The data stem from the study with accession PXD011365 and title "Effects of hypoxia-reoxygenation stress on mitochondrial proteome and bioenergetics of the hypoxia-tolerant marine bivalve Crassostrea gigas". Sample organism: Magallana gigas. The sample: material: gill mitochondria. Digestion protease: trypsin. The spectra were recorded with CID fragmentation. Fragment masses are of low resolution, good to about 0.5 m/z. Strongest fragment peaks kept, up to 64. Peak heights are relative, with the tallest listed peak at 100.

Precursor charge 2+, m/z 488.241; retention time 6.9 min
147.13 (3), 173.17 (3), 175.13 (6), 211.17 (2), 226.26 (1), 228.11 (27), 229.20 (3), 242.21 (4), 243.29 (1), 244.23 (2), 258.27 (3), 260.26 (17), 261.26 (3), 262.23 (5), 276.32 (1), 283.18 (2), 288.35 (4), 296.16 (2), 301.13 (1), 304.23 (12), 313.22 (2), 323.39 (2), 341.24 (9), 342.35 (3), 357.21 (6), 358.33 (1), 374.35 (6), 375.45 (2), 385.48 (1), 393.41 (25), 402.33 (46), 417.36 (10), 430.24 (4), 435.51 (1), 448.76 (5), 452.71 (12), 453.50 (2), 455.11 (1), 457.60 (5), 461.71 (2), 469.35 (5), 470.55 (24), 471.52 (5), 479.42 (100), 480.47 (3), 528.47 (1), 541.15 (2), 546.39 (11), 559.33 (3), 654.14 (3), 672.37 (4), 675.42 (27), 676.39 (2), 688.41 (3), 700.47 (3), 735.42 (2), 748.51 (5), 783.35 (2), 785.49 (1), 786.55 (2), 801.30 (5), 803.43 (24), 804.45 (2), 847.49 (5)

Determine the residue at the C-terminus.
Arginine, written R.

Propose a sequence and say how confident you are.
ATQEEIER
Confidence: firm, 99%

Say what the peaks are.
y1 (175.13), y2 (304.23), y3 (417.36), y4 (546.39), y5 (675.42), y6 (803.43), y6^2 (402.33), y7^2 (452.71), b2 (173.17), b4 (430.24), b5 (559.33), b6 (672.37), y6-18^2 (393.41), b3-18 (283.18), prec-18^2 (479.42), y5+i (676.39), y6+i (804.45)

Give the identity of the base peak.
The m/z 479.42 peak is prec-18^2, meaning the whole peptide after loss of water.

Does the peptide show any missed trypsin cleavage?
It has none.